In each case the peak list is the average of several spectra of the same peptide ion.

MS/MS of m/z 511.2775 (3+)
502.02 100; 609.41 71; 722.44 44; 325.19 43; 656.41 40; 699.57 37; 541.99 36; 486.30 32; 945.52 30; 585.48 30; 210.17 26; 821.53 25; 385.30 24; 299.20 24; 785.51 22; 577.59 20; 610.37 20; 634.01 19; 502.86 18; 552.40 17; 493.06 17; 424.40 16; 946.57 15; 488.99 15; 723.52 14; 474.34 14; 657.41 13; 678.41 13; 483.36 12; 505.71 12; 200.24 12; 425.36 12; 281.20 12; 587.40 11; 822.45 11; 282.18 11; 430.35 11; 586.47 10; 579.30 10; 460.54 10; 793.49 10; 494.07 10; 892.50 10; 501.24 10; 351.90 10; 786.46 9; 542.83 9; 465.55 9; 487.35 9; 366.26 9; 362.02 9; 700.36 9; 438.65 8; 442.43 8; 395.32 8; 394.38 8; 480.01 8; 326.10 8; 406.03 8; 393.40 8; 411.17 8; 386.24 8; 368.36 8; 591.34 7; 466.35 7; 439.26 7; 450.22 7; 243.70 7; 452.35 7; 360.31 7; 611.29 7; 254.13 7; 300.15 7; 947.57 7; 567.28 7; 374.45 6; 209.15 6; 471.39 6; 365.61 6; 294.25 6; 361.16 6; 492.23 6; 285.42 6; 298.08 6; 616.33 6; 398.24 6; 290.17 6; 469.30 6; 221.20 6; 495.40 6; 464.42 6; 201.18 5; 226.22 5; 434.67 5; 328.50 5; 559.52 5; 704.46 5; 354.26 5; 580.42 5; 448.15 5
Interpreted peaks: 385.30 y3, 386.24 y3 isotope, 393.40 y7++, 450.22 b4, 474.34 b8++, 486.30 y4, 487.35 y4 isotope, 541.99 y9++, 577.59 y10++, 585.48 y5, 586.47 y5 isotope, 587.40 b5, 656.41 y6, 657.41 y6 isotope, 785.51 y7, 786.46 y7 isotope, 945.52 y8, 946.57 y8 isotope
Possible peptides:
1. KML(+6)AHC(cam)EAVTPIR [99%]
PTMs: a heavy SILAC label on L3 and carbamidomethylation on C6
Elemental formula: C59[13C]6H112N20O18S2
Bonds covered: 8 of 12
Protein: Enoyl-[acyl-carrier-protein] reductase [NADH] FabI (fabI, P0AEK4)

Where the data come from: Taxonomy: Escherichia coli. Fragmentation: HCD. Fragment tolerance: 0.5 m/z.